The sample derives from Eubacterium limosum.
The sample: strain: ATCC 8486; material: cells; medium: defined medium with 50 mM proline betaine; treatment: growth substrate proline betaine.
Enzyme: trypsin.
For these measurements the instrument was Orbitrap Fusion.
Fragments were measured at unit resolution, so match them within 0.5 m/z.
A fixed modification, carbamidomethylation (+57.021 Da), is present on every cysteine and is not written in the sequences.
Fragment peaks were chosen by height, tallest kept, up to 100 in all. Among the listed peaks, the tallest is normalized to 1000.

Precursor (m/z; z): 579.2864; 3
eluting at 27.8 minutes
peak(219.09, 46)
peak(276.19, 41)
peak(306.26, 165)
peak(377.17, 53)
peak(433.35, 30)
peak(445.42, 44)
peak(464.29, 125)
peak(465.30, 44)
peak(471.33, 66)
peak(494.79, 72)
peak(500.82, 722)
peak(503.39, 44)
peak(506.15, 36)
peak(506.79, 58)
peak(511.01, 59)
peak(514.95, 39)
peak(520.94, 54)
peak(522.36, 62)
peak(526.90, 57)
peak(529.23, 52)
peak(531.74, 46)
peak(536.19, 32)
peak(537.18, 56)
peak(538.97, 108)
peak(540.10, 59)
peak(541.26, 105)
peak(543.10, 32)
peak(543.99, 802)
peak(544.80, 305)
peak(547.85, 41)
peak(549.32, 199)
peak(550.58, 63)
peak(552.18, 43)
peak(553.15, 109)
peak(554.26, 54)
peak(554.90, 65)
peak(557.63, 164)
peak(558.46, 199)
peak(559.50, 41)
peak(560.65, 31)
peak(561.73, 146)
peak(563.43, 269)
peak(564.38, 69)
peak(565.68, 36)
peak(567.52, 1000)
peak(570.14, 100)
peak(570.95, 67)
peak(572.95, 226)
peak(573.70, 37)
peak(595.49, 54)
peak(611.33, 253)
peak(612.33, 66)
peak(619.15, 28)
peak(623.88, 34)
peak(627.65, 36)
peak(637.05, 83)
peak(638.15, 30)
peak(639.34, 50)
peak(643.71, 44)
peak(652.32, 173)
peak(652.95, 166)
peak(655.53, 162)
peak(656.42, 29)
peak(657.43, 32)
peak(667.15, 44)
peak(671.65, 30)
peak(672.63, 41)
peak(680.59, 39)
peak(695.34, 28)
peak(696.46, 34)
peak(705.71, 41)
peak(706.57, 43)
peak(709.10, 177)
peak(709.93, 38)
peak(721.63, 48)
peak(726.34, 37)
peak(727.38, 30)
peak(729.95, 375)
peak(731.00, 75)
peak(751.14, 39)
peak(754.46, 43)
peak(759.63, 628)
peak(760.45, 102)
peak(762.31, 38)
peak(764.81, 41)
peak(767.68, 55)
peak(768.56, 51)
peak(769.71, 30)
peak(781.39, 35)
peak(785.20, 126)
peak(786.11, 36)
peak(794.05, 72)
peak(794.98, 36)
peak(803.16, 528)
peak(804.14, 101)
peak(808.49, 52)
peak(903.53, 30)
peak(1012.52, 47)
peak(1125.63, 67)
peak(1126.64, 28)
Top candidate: MSTINIAHSGIFSSDR (0.99)
PTMs: none; Chemical formula: C73H118N22O25S; Precursor mass error: +0.8 ppm; Explained intensity: 27%; Bond coverage: 9 of 15; Precursor neutral mass: 1734.837 Da; Residues whose order the peaks leave open: N5-I6, A7-G10, S14-R16
Peak annotations: y14++ (759.63) | y15++ (803.16) | b11++ (563.43) | y5 (611.33) | y13++ (709.10) | y12++ (652.32) | y5++ (306.26) | y4 (464.29) | y10++ (538.97) | b12++ (637.05) | b11 (1125.63) | y5 M+1 (612.33) | y3 (377.17) | b10 (1012.52) | b2 (219.09) | y4 M+1 (465.30) | b4 (433.35) | b11 M+1 (1126.64)